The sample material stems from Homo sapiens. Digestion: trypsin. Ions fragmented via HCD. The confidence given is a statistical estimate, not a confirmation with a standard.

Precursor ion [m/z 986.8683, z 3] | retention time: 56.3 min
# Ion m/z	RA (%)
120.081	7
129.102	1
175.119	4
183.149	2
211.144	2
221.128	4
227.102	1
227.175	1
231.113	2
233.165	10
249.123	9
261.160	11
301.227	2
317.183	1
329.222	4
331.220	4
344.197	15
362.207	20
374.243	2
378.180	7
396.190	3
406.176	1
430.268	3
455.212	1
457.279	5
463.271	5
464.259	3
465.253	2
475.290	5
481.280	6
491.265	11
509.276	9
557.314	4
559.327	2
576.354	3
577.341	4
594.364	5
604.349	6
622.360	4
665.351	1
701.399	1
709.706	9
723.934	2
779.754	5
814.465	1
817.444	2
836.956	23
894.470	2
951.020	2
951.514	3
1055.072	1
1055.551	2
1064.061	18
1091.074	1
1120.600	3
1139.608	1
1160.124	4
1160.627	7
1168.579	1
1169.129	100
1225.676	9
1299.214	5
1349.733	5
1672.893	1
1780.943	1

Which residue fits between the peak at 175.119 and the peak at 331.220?
For a gap of 156.101, the match is arginine (R), with residue mass 156.101.

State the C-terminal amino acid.
It is arginine (R).

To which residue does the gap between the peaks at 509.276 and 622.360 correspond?
gap=113.084; residue=leucine or isoleucine (L/I); residue mass=113.084

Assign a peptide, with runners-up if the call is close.
LFTFLPLPEIDHIMQLHVKEPERR - 99%

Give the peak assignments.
{"175.119": "y1", "331.220": "y2", "557.314": "y4", "1672.893": "y13", "836.956": "y13^2", "894.470": "y14^2", "951.020": "y15^2", "1064.061": "y17^2", "1120.600": "y18^2", "1169.129": "y19^2", "1225.676": "y20^2", "1299.214": "y21^2", "1349.733": "y22^2", "261.160": "b2", "362.207": "b3", "509.276": "b4", "622.360": "b5", "1055.551": "y17-NH3^2", "1160.124": "y19-H2O^2", "1160.627": "y19-NH3^2", "344.197": "b3-H2O", "491.265": "b4-H2O", "604.349": "b5-H2O", "701.399": "b6-H2O", "233.165": "a2", "481.280": "a4", "594.364": "a5", "183.149": "int LP-CO", "211.144": "int LP", "221.128": "int FT-CO", "227.102": "int PE", "231.113": "int FT-H2O", "249.123": "int FT", "378.180": "int FTF-H2O", "396.190": "int FTF", "455.212": "int PEID", "665.351": "int PLPEID", "120.081": "immonium F", "951.514": "y15^2 M+1"}

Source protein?
Tyrosine--tRNA ligase, mitochondrial (YARS2, Q9Y2Z4), residues 320 to 343.